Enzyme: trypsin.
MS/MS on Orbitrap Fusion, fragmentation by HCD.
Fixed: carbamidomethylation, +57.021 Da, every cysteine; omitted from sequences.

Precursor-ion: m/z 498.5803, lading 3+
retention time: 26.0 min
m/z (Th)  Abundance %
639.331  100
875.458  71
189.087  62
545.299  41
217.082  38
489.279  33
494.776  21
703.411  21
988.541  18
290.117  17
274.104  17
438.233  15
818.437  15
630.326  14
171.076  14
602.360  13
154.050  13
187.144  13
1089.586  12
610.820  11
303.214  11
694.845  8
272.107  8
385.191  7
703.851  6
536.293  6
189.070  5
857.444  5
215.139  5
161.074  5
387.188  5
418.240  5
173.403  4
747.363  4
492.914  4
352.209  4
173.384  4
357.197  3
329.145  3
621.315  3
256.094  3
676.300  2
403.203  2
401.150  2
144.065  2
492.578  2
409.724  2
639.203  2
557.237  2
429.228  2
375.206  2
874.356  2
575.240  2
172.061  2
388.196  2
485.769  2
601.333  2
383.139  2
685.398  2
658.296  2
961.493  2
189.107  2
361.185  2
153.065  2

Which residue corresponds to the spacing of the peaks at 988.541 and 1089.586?
A residue mass of 101.048, that of threonine (T), matches the observed gap of 101.045.

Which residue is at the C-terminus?
It is lysine (K).

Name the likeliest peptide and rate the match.
1) SEGMTLGDTIADRK [99%]

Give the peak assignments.
303.214 = y2, 418.240 = y3, 489.279 = y4, 602.360 = y5, 703.411 = y6, 352.209 = y6^2, 818.437 = y7, 409.724 = y7^2, 875.458 = y8, 438.233 = y8^2, 988.541 = y9, 494.776 = y9^2, 1089.586 = y10, 545.299 = y10^2, 610.820 = y11^2, 639.331 = y12^2, 703.851 = y13^2, 217.082 = b2, 274.104 = b3, 676.300 = b7, 685.398 = y6-H2O, 857.444 = y8-H2O, 429.228 = y8-H2O^2, 485.769 = y9-H2O^2, 536.293 = y10-H2O^2, 630.326 = y12-H2O^2, 694.845 = y13-H2O^2, 256.094 = b3-H2O, 874.356 = b9-H2O, 189.087 = a2, 492.578 = precursor-H2O^3, 747.363 = precursor^2, 161.074 = int. GM-CO, 187.144 = int. TL-CO, 189.070 = int. GM, 215.139 = int. TL, 272.107 = int. GMT-H2O, 290.117 = int. GMT, 387.188 = int. TLGD, 403.203 = int. GMTL

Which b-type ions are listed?
b2, b3 and b7.

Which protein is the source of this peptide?
RNA polymerase sigma-D factor (sigD, A0A0D8FVY2), residues 166 to 179.

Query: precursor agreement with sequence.
From the calculated m/z, 498.5803, an error of -0.1 ppm follows.